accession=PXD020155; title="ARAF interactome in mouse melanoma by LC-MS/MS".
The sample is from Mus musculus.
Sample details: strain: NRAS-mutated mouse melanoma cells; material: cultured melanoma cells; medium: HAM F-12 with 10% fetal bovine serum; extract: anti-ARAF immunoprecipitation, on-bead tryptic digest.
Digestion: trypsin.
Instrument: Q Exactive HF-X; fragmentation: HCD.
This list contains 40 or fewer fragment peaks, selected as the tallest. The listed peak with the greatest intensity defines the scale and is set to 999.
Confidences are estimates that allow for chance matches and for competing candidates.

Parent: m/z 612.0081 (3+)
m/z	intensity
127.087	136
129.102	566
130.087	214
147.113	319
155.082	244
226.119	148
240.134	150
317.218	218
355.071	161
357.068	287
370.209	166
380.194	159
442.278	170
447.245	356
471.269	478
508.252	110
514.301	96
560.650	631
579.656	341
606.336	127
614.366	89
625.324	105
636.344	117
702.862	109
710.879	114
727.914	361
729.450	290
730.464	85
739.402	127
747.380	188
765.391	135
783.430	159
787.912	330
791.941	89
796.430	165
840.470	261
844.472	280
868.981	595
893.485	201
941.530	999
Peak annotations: 127.09 -> a2+, 129.10 -> y1-H2O+, 130.09 -> y1-NH3+, 147.11 -> y1+, 155.08 -> b2+, 226.12 -> PQ internal, 317.22 -> y3+, 380.19 -> b4+, 447.25 -> b9++, 471.27 -> y9++, 508.25 -> b6+, 560.65 -> y16+++, 579.66 -> y17+++, 606.34 -> parent-NH3+++, 636.34 -> b7+, 702.86 -> b14++, 727.91 -> y14++, 729.45 -> y7+, 747.38 -> b8-H2O+, 765.39 -> b8+, 783.43 -> y15-NH3++, 787.91 -> b16++, 791.94 -> y15++, 840.47 -> y16++, 844.47 -> y8+, 868.98 -> y17++, 893.49 -> b9+, 941.53 -> y9+
Top candidate: PGPQGAKEKPDGELLGIK - very high, 99%
Mods: none
Formula: C81H136N22O26
Explained intensity: 83%
Cleavages seen: 14 of 17
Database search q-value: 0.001
Source protein: Treacle protein (Tcof1, O08784)
Observed mass: 1833.002 Da
Specificity: one end was not made by the enzyme
Order not shown by the fragments: G5-A6, G12-L14